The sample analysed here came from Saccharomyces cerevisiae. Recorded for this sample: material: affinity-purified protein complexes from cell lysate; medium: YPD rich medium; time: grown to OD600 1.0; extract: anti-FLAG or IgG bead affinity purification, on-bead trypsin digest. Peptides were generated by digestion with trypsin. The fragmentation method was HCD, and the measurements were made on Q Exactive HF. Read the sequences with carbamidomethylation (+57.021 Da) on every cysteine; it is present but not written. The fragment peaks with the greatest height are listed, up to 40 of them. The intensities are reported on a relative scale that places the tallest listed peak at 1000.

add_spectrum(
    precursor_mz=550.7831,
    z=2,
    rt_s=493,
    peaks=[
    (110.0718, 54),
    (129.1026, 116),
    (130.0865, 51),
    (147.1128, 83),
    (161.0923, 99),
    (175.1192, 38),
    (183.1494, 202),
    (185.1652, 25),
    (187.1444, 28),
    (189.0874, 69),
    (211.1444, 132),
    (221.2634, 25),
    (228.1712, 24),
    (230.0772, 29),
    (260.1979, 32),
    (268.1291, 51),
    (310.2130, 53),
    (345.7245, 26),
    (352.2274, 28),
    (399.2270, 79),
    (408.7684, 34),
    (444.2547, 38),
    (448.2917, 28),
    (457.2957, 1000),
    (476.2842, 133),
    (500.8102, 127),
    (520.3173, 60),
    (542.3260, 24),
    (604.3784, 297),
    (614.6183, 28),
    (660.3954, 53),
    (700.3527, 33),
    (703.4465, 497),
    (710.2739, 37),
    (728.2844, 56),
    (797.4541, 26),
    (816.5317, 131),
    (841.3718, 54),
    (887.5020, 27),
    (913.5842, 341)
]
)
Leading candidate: DSTHASEILK
Match confidence: 90%
Mods: none
Monoisotopic mass: 1099.5510 Da
Protein's organism: Saccharomyces cerevisiae
Observed mass: 1099.552 Da
Termini: one end was not made by the enzyme
Stretches of unproven order: D1-T3, A5-E7
Labelled peaks: 110.07 [imm. H], 129.10 [y1-H2O], 130.09 [y1-NH3], 147.11 [y1], 260.20 [y2], 399.23 [y7++], 660.40 [y6], 710.27 [b7-H2O], 728.28 [b7], 797.45 [y7], 841.37 [b8]